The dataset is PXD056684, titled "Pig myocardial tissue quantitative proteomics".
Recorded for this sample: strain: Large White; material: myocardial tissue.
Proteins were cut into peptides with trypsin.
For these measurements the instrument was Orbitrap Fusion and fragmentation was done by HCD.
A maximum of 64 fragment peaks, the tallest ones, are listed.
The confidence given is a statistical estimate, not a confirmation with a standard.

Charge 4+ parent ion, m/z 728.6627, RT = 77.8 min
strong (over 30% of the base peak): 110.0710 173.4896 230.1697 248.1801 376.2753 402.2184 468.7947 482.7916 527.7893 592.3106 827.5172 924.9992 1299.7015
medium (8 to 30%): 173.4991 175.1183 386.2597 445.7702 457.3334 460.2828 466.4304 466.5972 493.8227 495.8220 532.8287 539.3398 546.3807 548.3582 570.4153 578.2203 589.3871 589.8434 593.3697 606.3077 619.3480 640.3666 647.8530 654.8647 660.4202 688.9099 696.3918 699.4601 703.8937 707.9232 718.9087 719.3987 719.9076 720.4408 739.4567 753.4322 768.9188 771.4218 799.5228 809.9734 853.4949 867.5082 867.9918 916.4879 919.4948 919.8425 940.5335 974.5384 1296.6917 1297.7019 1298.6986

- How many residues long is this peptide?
  The peptide is 19 residues long.

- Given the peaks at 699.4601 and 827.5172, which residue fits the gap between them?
  The interval measures 128.0571 and matches glutamine (Q), residue mass 128.0586.

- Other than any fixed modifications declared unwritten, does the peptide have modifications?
  Yes: a TMT 6/10/11-plex tag on K2, a TMT 6/10/11-plex tag on K18 and a TMT 6/10/11-plex tag on K19.

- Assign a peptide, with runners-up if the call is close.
  1. VK[TMT6plex]LEQHVDDLEGSLEQEK[TMT6plex]K[TMT6plex] (confidence 99%)

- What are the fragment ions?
  230.1697 -> tag ion; 376.2753 -> y1; 110.0710 -> imm. H; 827.5172 -> b5; 482.7916 -> b6++; 924.9992 -> y12++; 688.9099 -> y8++; 699.4601 -> b4; 753.4322 -> y9++; 974.5384 -> y13++; 916.4879 -> y12-NH3++; 809.9734 -> y10++; 457.3334 -> b2; 495.8220 -> y4++; 799.5228 -> a5; 703.8937 -> b10++; 589.8434 -> b8++; 570.4153 -> b3

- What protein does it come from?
  Myosin-7 (MYH7, P79293), residues 1025 to 1043 (other genes whose proteins hold it: 15).

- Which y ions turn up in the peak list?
  y1, y4, y8, y9, y10, y12 and y13.

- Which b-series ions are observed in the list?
  b2, b3, b4, b5, b6, b8 and b10.

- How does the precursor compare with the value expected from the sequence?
  The error is -1.9 ppm, given a calculated m/z of 728.6640.